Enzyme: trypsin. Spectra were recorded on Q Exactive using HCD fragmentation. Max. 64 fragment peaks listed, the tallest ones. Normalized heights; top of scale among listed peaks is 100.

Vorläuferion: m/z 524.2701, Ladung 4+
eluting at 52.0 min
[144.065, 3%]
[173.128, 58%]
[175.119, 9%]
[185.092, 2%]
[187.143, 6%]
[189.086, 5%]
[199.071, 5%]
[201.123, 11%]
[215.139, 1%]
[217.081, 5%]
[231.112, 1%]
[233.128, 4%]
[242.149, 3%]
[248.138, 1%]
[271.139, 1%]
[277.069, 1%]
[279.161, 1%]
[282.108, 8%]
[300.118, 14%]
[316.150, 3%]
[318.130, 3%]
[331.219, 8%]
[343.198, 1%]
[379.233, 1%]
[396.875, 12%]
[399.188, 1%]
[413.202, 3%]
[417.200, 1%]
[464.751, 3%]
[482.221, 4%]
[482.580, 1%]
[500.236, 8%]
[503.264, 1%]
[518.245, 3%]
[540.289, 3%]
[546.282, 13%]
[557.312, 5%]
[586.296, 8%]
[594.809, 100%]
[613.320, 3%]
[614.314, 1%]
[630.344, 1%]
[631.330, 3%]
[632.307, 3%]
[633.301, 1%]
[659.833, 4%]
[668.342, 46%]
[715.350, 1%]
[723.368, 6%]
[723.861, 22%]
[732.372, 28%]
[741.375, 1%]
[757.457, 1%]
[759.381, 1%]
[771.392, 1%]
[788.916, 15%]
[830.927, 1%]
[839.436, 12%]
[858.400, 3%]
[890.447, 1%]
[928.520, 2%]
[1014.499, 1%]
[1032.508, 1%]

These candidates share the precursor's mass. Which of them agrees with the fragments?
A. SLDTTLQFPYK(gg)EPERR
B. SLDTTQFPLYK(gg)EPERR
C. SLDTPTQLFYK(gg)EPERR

Selected: A, SLDTTLQFPYK(gg)EPERR. Count the b and y ions that match: 18 for A, 12 for B and 10 for C.

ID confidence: very strong
Assignments: 594.81 (y8++) | 173.13 (a2) | 668.34 (y9++) | 732.37 (y10++) | 723.86 (y10-NH3++) | 788.92 (y11++) | 300.12 (internal-DTT-H2O) | 546.28 (y7++) | 396.88 (y8+++) | 839.44 (y12++) | 201.12 (b2) | 175.12 (y1) | 586.30 (y8-NH3++) | 500.24 (b5-H2O) | 331.22 (y2) | 723.37 (y10-H2O++) | 187.14 (internal-TL-CO) | 557.31 (y4) | 189.09 (internal-DT-CO) | 217.08 (internal-DT) | 199.07 (internal-DT-H2O) | 659.83 (y9-NH3++) | 316.15 (b3) | 464.75 (y6++) | 858.40 (internal-PYK(gg)EPE) | 518.25 (b5) | 540.29 (y4-NH3) | 242.15 (internal-LQ) | 631.33 (b6) | 318.13 (internal-DTT) | 613.32 (b6-H2O) | 632.31 (internal-PYK(gg)E) | 759.38 (b7) | 343.20 (internal-TLQ) | 503.26 (internal-PYK(gg)) | 417.20 (b4) | 399.19 (b4-H2O) | 741.38 (b7-H2O) | 279.16 (y4++) | 215.14 (internal-TL) | 830.93 (y12-NH3++)